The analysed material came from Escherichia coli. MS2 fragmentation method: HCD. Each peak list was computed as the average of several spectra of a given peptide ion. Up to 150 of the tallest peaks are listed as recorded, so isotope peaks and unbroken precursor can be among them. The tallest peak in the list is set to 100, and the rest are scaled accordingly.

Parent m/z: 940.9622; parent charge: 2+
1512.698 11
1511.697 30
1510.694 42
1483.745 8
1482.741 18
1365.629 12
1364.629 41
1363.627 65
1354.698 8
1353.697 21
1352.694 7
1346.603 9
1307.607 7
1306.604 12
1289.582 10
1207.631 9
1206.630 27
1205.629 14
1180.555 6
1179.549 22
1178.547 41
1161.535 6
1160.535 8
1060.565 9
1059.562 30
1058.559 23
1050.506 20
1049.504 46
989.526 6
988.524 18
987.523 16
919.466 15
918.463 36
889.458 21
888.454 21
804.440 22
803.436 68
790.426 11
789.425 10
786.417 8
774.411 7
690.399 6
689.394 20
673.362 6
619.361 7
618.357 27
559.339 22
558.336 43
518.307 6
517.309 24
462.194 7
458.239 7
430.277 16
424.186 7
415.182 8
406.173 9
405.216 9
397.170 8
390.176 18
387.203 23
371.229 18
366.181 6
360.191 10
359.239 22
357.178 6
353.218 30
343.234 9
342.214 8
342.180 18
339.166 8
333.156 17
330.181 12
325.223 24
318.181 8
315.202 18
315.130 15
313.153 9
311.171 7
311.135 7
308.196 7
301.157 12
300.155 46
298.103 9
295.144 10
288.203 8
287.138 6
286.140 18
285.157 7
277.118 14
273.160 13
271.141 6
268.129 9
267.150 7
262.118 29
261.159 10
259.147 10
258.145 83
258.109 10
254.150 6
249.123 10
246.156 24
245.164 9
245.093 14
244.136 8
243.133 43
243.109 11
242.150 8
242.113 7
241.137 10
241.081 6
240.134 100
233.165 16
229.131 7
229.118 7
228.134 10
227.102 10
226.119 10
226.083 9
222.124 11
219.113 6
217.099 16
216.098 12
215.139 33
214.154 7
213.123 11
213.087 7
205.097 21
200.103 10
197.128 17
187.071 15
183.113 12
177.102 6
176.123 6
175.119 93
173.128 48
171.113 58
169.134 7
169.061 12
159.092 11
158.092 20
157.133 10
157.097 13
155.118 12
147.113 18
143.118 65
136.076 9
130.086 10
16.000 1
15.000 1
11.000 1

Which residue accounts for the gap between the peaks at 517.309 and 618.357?
The gap amounts to 101.048; the matching residue is threonine (T) at residue mass 101.048.

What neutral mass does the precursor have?
Neutral mass: 1879.910 Da; formula: (m/z − 1.00728) × 2.

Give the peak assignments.
y1+ (175.119), y2+ (246.156), y3+ (359.239), y4+ (430.277), y5+ (517.309), y6+ (618.357), y7+ (689.394), y8+ (803.436), y9+ (918.463), y10+ (1049.504), y11+ (1178.547), y12+ (1306.604), y13+ (1363.627), y14+ (1510.694), b2+ (171.113), b3+ (258.145), b4+ (371.229), y1-NH3+ (158.092), y2-NH3+ (229.131), y3-NH3+ (342.214), y8-NH3+ (786.417), y11-H2O+ (1160.535), y12-NH3+ (1289.582), b3-H2O+ (240.134), b4-H2O+ (353.218), b13-H2O+ (1346.603), a2+ (143.118), a4+ (343.234), int FG-CO (177.102), int FG (205.097), int IF-CO (233.165), int QE (258.109), int IF (261.159), int NAT (287.138), int GQE (315.130), int IFG (318.181), int FGQ (333.156), int SIFG (405.216), int FGQE (462.194), y1+ isotope (176.123), b3-H2O+ isotope (241.137), b3+ isotope (259.147), y5+ isotope (518.307), y6+ isotope (619.361), y7+ isotope (690.399), y8+ isotope (804.440), y9+ isotope (919.466), y10+ isotope (1050.506), y11-H2O+ isotope (1161.535), y11+ isotope (1179.549), y11+ 2nd isotope (1180.555), y12+ isotope (1307.607), y13+ isotope (1364.629), y13+ 2nd isotope (1365.629), y14+ isotope (1511.697), y14+ 2nd isotope (1512.698)

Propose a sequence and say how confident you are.
GLSIFGQEMDNATSALAR
Posterior probability: 99%

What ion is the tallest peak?
mz=240.134; ion=b3-H2O+; description=the first 3 residues (GLS), charge 1+ after loss of water

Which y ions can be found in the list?
y1, y2, y3, y4, y5, y6, y7, y8, y9, y10, y11, y12, y13 and y14.

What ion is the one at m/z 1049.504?
The ion observed at m/z 1049.504 is y10+. It represents the last 10 residues (MDNATSALAR), charge 1+.